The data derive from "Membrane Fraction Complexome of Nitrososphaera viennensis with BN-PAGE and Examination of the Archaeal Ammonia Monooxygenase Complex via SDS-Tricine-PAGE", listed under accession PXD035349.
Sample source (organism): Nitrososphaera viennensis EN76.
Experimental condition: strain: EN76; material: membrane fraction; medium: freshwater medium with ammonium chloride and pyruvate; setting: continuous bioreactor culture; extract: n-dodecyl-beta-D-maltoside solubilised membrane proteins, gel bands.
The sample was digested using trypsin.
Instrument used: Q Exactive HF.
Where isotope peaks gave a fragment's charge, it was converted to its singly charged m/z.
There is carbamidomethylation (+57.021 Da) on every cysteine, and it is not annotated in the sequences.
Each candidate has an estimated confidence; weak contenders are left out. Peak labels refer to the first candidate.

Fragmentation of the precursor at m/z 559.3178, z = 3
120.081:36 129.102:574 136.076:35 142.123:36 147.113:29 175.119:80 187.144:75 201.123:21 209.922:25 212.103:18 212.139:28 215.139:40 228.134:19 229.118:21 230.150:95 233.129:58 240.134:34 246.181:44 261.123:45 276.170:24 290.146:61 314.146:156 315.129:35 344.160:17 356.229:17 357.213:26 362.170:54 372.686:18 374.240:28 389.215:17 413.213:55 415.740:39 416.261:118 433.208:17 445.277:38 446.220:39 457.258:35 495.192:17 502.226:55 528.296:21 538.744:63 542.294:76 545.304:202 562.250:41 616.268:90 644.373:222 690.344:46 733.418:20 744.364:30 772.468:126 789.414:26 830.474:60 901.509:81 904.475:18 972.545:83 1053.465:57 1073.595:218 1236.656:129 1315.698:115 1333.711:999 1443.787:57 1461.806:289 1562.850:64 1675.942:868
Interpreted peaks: 175.119 = y1, 416.261 = y4, 545.304 = y5, 644.373 = y6, 772.468 = y7, 901.509 = y8, 972.545 = y9, 1073.595 = y10, 1236.656 = y11, 1333.711 = y12, 1461.806 = y13, 1562.850 = y14, 215.139 = b2, 904.475 = b8, 528.296 = y10-H2O^2, 1315.698 = y12-H2O, 1443.787 = y13-H2O, 187.144 = a2, 1675.942 = precursor, 201.123 = int. VE-CO, 212.139 = int. TK-H2O, 229.118 = int. VE, 230.150 = int. TK, 233.129 = int. PY-CO, 261.123 = int. PY, 344.160 = int. PYT-H2O, 357.213 = int. EKV, 362.170 = int. PYT, 433.208 = int. PYTA, 562.250 = int. PYTAE, 690.344 = int. PYTAEK, 136.076 = immonium Y
Possible peptides: {"LTKPYTAEKVEGALR": "almost certain"}
Chemical formula: C75H126N20O23 | Theoretical neutral mass: 1674.9305 Da | Precursor mass error: +0.7 ppm | Matched intensity: 70% | Cleavages seen: 12 of 14 | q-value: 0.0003 | Protein match: Archaeal A1A0-type ATP synthase, subunit C (atpC, A0A060HTY0) | Location: 58-72 | Neutral mass: 1674.932 Da | Order taken from the database: G12-L14